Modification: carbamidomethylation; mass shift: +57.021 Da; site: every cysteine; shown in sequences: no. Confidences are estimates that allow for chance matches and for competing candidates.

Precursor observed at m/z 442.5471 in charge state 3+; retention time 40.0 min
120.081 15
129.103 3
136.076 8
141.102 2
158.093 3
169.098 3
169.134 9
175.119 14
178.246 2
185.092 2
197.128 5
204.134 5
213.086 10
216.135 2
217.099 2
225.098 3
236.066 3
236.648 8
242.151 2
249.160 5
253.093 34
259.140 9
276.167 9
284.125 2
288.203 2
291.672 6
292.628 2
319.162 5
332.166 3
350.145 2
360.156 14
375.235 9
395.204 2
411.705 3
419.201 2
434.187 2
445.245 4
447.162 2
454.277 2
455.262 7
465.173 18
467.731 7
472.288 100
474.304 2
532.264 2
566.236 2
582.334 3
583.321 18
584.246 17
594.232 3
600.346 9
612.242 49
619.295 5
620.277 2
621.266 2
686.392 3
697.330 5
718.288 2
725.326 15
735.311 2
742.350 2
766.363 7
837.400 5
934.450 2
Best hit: LYDPAFSHGYR
Reliability: secure, 99%
Alternative assignments: n/a
Modifications: none; Elemental formula: C62H84N16O17; Theoretical neutral mass: 1324.6200 Da; Precursor error: -0.4 ppm; Share of listed intensity explained: 15%; Bonds covered: 7 of 10; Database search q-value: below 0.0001; Measured neutral mass: 1324.619 Da; Order not fixed by the main ion series: L1-D3, G9-Y10
Interpreted peaks: 120.081 imm F, 136.076 imm Y, 158.093 y1-NH3, 175.119 y1, 249.160 a2, 395.204 y3, 419.201 y7++, 467.731 y8++, 532.264 y4, 619.295 y5, 766.363 y6, 837.400 y7, 934.450 y8
Apparently also in the isolation window: DHPDFIQPVTR/3 at m/z 442.23, with 253.093 b2, 276.167 y2, 350.145 b3, 375.235 y3, 465.173 b4, 472.288 y4, 600.346 y5, 612.242 b5, 725.326 b6

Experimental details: In terms of species, the sample is from Moorella thermoacetica ATCC 39073. Recorded for this sample: strain: ATCC 39073. The digesting enzyme was trypsin. Data were collected with HCD fragmentation on Orbitrap Fusion Lumos.